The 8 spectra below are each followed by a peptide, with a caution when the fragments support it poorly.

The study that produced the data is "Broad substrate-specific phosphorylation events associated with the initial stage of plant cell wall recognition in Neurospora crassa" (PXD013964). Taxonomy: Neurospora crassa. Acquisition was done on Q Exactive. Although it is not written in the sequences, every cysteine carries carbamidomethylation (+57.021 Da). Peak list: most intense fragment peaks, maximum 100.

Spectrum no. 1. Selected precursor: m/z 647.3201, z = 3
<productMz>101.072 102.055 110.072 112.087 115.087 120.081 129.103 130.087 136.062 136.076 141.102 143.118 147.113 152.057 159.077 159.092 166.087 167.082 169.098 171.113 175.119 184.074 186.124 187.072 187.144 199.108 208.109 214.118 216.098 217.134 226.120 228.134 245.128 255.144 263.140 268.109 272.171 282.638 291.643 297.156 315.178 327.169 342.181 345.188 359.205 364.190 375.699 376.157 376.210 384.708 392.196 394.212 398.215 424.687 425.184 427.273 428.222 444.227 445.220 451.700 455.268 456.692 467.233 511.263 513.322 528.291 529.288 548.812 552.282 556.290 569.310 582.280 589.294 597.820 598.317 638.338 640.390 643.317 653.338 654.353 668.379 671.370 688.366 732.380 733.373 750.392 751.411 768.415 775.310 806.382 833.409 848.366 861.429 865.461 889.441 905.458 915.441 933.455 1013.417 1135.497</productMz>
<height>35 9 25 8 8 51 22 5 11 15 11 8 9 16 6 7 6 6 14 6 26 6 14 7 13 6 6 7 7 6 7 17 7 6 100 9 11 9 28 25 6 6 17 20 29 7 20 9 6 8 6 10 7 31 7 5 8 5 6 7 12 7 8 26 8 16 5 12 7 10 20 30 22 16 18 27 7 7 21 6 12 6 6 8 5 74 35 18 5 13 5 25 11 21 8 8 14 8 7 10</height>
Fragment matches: 175.119 is y1, 359.205 is y3, 376.157 is y6^2+, 848.366 is y7, 424.687 is y7^2+, 169.098 is b2, 297.156 is b3, 394.212 is b4, 638.338 is b6, 751.411 is b7, 865.461 is b8, 245.128 is y2-NH3, 342.181 is y3-NH3, 428.222 is y4-H3PO4, 556.290 is y5-H3PO4, 653.338 is y6-H3PO4, 327.169 is y6-H3PO4^2+, 750.392 is y7-H3PO4, 375.699 is y7-H3PO4^2+, 141.102 is a2, 455.268 is int PPFL, 569.310 is int PPFLN, 668.379 is int PPFLNV, 101.072 is Q immonium, 112.087 is R-NH3 immonium, 120.081 is F immonium, 425.184 is y7^2+ isotope
Best hit: PAQPPFLNVQPPQS[Phospho]PSR (high, 98%)

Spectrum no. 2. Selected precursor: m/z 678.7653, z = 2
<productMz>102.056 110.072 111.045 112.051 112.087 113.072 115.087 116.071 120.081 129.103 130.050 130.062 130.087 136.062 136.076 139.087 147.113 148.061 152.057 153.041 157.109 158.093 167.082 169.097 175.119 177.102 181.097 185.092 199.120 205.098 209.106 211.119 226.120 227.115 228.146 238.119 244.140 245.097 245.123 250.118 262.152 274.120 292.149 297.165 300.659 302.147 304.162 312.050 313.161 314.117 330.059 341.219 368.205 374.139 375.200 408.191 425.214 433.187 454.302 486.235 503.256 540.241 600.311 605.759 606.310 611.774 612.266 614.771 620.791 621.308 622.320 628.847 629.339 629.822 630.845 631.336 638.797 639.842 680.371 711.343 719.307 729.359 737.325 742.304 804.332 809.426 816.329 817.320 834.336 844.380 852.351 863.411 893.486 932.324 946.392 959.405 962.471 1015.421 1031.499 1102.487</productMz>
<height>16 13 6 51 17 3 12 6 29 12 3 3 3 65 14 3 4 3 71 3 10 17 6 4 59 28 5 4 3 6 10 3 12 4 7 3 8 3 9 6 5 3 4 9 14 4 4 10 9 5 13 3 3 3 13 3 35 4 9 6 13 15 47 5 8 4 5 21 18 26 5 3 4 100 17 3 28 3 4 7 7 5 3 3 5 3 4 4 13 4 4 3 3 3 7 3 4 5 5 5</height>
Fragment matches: 175.119 is y1, 262.152 is y2, 425.214 is y3, 540.241 is y4, 742.304 is y6, 946.392 is y8, 244.140 is b2, 932.324 is b8, 157.109 is y1-H2O, 158.093 is y1-NH3, 245.123 is y2-NH3, 408.191 is y3-NH3, 1015.421 is y9-H3PO4, 227.115 is b2-NH3, 313.161 is b3-H3PO4, 719.307 is b7-H3PO4, 834.336 is b8-H3PO4, 112.087 is R-NH3 immonium, 120.081 is F immonium, 136.076 is Y immonium
Best hit: RSS[Phospho]GFSDDYSR (fairly high, 95%)

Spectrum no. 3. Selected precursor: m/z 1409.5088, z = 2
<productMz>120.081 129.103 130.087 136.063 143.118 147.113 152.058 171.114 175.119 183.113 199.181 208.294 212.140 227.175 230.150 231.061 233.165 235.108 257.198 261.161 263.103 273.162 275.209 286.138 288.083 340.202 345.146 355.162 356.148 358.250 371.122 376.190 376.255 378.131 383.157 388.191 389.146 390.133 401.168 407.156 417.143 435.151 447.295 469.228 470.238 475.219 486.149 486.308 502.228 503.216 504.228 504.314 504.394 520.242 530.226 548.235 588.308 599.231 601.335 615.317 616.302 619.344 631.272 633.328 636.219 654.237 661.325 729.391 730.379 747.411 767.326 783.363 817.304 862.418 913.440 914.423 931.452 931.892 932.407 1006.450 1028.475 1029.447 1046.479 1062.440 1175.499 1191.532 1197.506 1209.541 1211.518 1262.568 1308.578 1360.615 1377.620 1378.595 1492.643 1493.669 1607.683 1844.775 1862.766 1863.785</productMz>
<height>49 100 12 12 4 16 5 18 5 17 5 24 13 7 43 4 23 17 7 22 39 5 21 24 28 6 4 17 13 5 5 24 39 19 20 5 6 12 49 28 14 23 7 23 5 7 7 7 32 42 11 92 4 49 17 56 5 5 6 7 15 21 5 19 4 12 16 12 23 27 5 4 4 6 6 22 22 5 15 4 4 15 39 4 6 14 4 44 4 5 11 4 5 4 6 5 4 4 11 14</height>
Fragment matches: no assignments
Best hit: unidentified

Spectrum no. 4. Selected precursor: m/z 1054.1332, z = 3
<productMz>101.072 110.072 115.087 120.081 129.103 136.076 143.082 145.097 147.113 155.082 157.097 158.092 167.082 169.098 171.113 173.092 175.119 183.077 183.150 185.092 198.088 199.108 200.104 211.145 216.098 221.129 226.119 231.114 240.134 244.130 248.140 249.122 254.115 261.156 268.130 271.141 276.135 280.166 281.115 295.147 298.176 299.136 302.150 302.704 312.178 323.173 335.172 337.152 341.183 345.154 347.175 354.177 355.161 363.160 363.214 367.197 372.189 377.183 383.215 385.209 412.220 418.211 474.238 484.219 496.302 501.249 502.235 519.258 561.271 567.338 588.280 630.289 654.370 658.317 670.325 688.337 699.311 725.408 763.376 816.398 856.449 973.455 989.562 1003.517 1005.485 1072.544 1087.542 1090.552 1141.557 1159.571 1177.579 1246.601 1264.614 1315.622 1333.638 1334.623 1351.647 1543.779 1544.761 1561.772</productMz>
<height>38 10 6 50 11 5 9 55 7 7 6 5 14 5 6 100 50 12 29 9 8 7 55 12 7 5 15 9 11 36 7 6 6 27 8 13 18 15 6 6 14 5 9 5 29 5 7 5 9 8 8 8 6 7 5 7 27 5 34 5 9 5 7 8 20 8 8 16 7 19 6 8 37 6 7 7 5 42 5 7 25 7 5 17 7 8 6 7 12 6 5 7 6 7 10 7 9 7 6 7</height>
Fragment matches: 175.119 is y1, 312.178 is y2, 383.215 is y3, 496.302 is y4, 567.338 is y5, 654.370 is y6, 725.408 is y7, 856.449 is y8, 1003.517 is y9, 1090.552 is y10, 1177.579 is y11, 1264.614 is y12, 1351.647 is y13, 1561.772 is y15, 173.092 is b2, 244.130 is b3, 372.189 is b4, 519.258 is b5, 158.092 is y1-NH3, 1072.544 is y10-H2O, 1159.571 is y11-H2O, 1246.601 is y12-H2O, 1333.638 is y13-H2O, 1543.779 is y15-H2O, 1544.761 is y15-NH3, 155.082 is b2-H2O, 226.119 is b3-H2O, 354.177 is b4-H2O, 355.161 is b4-NH3, 501.249 is b5-H2O, 502.235 is b5-NH3, 588.280 is b6-H2O, 688.337 is b7-NH3, 145.097 is a2, 115.087 is int AA-CO, 143.082 is int AA, 157.097 is int PS-CO, 167.082 is int PS-H2O, 183.150 is int PI-CO, 185.092 is int PS, 200.104 is int AQ, 211.145 is int PI, 221.129 is int TF-CO, 231.114 is int TF-H2O, 248.140 is int QF-CO, 249.122 is int TF, 271.141 is int AAQ, 276.135 is int QF, 280.166 is int PIS-H2O, 298.176 is int PIS, 347.175 is int AQF, 377.183 is int TFQ, 385.209 is int PISS, 418.211 is int AAQF, 561.271 is int PSTFQ, 101.072 is Q immonium, 110.072 is H immonium, 120.081 is F immonium, 1334.623 is y13-H2O isotope
Best hit: TAAQFSVS[Phospho]PSTFQS[Phospho]PISSSSFMASALAHR (low, 50%) / TAAQFSVSPS[Phospho]TFQS[Phospho]PISSSSFMASALAHR (very low, 15%) / TAAQFSVS[Phospho]PS[Phospho]TFQSPISSSSFMASALAHR (very low, 10%) / TAAQFSVSPST[Phospho]FQS[Phospho]PISSSSFMASALAHR (very low, 5%) / anything else (very low, 20%)
Positional isomers that this scan does not fully resolve.

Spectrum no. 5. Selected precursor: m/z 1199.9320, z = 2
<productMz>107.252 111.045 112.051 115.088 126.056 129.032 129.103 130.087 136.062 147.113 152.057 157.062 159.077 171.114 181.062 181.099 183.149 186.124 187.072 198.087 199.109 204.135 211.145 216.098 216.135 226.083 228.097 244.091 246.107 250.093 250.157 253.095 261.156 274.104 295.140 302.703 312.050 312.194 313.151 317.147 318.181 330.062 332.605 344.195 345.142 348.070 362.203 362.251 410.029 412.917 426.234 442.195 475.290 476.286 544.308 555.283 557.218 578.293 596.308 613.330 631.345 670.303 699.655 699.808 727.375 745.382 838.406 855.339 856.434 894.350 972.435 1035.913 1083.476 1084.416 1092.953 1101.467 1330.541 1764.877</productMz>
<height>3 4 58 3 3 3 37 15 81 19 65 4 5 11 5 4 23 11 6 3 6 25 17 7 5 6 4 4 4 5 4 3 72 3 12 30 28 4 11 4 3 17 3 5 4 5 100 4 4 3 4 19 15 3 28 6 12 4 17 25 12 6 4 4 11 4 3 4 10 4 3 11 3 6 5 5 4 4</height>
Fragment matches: no assignments
Best hit: no confident match

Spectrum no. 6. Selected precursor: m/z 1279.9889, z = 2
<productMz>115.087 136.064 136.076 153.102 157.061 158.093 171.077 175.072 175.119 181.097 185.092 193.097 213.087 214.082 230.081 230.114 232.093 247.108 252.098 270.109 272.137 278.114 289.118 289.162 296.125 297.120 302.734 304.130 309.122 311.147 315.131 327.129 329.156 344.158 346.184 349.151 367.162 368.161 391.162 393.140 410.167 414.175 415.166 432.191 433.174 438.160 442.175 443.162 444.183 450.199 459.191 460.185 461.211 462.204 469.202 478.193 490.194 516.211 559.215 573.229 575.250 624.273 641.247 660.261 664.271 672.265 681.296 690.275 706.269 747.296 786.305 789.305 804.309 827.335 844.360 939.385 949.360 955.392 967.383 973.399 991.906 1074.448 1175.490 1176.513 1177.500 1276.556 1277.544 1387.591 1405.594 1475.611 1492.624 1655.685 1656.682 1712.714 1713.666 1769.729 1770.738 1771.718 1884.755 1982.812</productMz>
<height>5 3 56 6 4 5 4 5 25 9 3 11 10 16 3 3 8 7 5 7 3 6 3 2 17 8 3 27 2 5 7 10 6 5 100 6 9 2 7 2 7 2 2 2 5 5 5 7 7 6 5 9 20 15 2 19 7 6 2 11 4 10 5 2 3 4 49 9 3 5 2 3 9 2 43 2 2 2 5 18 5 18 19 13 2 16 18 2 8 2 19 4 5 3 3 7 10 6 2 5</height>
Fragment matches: no assignments
Best hit: none found

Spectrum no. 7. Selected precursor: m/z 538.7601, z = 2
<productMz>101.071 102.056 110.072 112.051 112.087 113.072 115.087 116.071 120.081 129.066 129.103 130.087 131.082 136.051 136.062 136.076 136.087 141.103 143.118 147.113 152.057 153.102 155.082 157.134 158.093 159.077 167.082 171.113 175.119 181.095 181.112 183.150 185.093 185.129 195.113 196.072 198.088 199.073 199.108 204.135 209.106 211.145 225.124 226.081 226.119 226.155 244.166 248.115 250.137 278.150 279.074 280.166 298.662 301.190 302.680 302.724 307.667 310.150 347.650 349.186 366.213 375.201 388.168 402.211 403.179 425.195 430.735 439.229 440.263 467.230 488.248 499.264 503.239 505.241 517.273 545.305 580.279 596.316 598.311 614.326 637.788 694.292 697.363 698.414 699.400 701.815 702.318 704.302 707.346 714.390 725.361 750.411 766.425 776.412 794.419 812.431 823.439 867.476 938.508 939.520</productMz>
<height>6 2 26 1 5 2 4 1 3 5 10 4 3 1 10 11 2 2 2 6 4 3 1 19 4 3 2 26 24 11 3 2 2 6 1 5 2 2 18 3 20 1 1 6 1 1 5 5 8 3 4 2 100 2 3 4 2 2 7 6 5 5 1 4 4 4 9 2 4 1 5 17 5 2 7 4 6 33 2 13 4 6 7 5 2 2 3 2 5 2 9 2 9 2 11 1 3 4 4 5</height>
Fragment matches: 175.119 is y1, 694.292 is y6, 347.650 is y6^2+, 503.239 is y9^2+, 185.129 is b2, 158.093 is y1-NH3, 402.211 is y4-H3PO4, 499.264 is y5-H3PO4, 250.137 is y5-H3PO4^2+, 596.316 is y6-H3PO4, 298.662 is y6-H3PO4^2+, 697.363 is y7-H3PO4, 349.186 is y7-H3PO4^2+, 794.419 is y8-H3PO4, 157.134 is a2, 112.087 is R-NH3 immonium
Best hit: ALPTPPT[Phospho]GSR (low, 50%) / ALPTPPTGS[Phospho]R (low, 40%) / ALPT[Phospho]PPTGSR (very low, 5%)
Positional isomers that this scan does not fully resolve.

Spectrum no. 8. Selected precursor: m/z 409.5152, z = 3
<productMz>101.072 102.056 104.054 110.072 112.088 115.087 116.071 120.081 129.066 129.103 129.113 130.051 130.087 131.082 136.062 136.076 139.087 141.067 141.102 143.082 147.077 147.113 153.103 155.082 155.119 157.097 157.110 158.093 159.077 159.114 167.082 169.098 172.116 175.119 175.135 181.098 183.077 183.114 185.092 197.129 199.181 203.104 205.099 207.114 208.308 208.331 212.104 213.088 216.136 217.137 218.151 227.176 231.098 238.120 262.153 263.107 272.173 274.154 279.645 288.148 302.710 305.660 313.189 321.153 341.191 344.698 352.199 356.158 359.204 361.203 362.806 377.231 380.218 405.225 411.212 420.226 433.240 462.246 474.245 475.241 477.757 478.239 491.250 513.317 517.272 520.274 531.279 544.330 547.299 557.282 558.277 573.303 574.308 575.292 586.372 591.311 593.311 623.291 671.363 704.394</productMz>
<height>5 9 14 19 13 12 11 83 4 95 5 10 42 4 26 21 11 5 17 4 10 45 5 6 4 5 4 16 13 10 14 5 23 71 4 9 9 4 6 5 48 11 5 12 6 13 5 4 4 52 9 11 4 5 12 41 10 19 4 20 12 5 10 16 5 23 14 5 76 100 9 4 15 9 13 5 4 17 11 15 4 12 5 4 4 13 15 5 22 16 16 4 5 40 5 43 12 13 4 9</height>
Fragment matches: 175.119 is y1, 262.153 is y2, 359.204 is y3, 474.245 is y4, 205.099 is b2, 361.203 is b3, 181.098 is b3^2+, 475.241 is b4, 238.120 is b4^2+, 157.110 is y1-H2O, 158.093 is y1-NH3, 341.191 is y3-H2O, 491.250 is y9-H3PO4^2+, 558.277 is b5-H3PO4, 279.645 is b5-H3PO4^2+, 112.088 is R-NH3 immonium, 120.081 is F immonium, 129.113 is R immonium
Best hit: FGRNT[Phospho]PDPSR (high, 99%)